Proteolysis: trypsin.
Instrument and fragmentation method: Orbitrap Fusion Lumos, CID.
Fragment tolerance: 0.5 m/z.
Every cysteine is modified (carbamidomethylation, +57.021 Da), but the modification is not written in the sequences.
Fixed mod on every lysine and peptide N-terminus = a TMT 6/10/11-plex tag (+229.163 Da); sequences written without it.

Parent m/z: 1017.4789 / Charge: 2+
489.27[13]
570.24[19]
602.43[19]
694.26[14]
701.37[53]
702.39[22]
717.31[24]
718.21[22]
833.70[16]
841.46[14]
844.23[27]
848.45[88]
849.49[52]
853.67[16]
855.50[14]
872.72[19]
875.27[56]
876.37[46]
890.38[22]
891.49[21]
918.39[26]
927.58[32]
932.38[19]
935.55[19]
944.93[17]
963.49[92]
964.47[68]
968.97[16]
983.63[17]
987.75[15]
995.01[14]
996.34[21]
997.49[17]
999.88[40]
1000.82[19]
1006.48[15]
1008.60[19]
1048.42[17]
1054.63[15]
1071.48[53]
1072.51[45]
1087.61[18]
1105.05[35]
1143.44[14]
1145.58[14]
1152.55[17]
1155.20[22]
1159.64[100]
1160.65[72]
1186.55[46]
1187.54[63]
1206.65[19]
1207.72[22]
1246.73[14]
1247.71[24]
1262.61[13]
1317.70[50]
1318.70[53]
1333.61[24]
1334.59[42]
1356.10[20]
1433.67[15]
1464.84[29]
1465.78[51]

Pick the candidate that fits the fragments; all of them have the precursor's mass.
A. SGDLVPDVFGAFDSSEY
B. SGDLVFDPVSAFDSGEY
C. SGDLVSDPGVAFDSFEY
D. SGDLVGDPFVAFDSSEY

Chosen: B (SGDLVFDPVSAFDSGEY).

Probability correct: 99%
Fragment ions:
489.27  b3
570.24  y5
602.43  b4
701.37  b5
702.39  b5 13C
717.31  y6
848.45  b6
849.49  b6 13C
875.27  y8
935.55  a7
963.49  b7
964.47  b7 13C
1008.60  p-H2O(2+)
1071.48  y10
1072.51  y10 13C
1159.64  b9
1160.65  b9 13C
1186.55  y11
1246.73  b10
1317.70  b11
1333.61  y12
1464.84  b12